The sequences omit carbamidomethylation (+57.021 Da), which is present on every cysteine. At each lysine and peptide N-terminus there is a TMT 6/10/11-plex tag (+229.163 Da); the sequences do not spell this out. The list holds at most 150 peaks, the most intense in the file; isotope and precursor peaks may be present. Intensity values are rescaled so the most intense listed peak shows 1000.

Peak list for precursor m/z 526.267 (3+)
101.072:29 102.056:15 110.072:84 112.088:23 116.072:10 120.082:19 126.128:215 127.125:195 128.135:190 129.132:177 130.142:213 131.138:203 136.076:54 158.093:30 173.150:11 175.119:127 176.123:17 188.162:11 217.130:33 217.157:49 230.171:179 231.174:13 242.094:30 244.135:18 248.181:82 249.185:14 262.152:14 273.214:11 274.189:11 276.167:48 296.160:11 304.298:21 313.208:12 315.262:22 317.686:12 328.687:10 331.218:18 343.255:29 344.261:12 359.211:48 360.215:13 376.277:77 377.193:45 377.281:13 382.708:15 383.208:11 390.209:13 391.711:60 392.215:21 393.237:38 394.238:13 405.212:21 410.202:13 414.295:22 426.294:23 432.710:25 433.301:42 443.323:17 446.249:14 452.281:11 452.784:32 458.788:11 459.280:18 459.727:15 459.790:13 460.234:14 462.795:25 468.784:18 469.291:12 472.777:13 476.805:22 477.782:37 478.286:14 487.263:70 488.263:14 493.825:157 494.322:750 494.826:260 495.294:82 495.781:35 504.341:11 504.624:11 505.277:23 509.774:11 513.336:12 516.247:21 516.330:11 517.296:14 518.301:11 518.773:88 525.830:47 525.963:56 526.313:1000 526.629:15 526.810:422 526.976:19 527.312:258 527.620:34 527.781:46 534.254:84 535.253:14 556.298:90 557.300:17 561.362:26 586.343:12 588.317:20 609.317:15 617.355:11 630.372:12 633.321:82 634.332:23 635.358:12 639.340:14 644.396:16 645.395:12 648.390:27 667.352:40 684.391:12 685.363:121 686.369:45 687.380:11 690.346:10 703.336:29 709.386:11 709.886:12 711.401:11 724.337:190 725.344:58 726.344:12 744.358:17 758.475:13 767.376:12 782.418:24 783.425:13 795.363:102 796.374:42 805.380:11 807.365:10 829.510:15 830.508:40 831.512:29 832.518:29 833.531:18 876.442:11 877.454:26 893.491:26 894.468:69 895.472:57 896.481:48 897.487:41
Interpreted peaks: 102.056 immonium E, 112.088 immonium R-17, 126.128 reporter ion, 127.125 reporter ion, 128.135 reporter ion, 129.132 reporter ion, 130.142 reporter ion, 131.138 reporter ion, 136.076 immonium Y, 158.093 y1-17, 175.119 y1, 176.123 y1+i, 230.171 intact tag, 231.174 intact tag+i, 244.135 y5(2+), 296.160 internal-PPT, 331.218 a1, 359.211 b1, 360.215 b1+i, 382.708 y8-18(2+), 383.208 y8-18(2+)+i, 390.209 y4, 391.711 y8(2+), 392.215 y8(2+)+i, 446.249 b2, 487.263 y5, 488.263 y5+i, 588.317 y6, 609.317 b3, 667.352 y7-18, 685.363 y7, 686.369 y7+i, 724.337 b4, 725.344 b4+i, 726.344 b4+2i, 767.376 a5, 782.418 y8, 783.425 y8+i, 795.363 b5, 796.374 b5+i
Peptide: ESYDAPPTPSGAR
Probability: 99%
Elemental formula: C65[13C]4H106N17[15N]O24
Theoretical neutral mass: 1575.7732 Da
Intensity explained: 32%
From protein: ATPase WRNIP1 (Wrnip1, Q8CG07)
Observed mass: 1575.779 Da

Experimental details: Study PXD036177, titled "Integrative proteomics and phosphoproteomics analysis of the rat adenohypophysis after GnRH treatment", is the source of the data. Organism of origin: Rattus norvegicus. Experimental condition: material: adenohypophysis; multiplexed conditions: negative control and GnRH (gonadorelin) treated. Proteins were cut into peptides with trypsin. Instrument and fragmentation method: Q Exactive HF, HCD.